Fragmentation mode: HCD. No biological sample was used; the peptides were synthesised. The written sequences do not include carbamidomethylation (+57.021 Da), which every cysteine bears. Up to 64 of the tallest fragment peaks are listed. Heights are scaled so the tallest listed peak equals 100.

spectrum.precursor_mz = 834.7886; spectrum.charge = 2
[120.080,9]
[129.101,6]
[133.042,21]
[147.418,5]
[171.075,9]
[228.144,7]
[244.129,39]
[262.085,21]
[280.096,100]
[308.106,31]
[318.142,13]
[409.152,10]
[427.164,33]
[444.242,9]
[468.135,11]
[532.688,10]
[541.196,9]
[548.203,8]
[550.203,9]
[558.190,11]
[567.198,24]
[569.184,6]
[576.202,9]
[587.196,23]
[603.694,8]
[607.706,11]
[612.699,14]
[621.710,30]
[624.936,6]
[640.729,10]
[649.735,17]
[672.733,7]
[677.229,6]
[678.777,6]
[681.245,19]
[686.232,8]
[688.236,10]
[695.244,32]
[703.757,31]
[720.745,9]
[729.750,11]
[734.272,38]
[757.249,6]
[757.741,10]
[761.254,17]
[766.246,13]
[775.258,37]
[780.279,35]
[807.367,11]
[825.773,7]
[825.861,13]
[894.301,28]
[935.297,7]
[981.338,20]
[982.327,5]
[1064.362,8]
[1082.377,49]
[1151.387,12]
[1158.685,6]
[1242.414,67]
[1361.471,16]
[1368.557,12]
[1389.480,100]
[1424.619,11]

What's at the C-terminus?
Threonine (T)

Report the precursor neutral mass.
Take the m/z, subtract 1.00728, multiply what remains by 2, and you get 1667.563 Da.

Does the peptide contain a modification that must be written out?
Negative.

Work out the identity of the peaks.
{"y2": 280.096, "y3": 427.164, "y4": 587.196, "y5": 688.236, "y7": 935.297, "y8": 1064.362, "b2": 228.144, "b4": 548.203, "b6": 734.272, "b7": 894.301, "b8": 981.338, "b9": 1082.377, "b10": 1242.414, "b10(2+)": 621.710, "b11": 1389.480, "b11(2+)": 695.244, "b12(2+)": 775.258, "y2-18": 262.085, "y3-18": 409.152, "y4-18": 569.184, "b9-18(2+)": 532.688, "b10-18(2+)": 612.699, "b11-18(2+)": 686.232, "b12-18(2+)": 766.246, "prec-18(2+)": 825.773, "CF internal": 308.106, "CFC internal": 468.135, "imm F": 120.080, "imm C(cam)": 133.042}

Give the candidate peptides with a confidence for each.
  ARCCGECSTCFCT (confident)

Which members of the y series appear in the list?
y2, y3, y4, y5, y7 and y8.

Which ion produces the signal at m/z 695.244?
The signal at m/z 695.244 corresponds to b11(2+), namely the first 11 residues (ARCCGECSTCF), charge 2+.

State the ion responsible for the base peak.
Peak m/z 280.096 -> y2: the last 2 residues (CT), charge 1+.

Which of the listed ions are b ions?
b2, b4, b6, b7, b8, b9, b10, b11 and b12.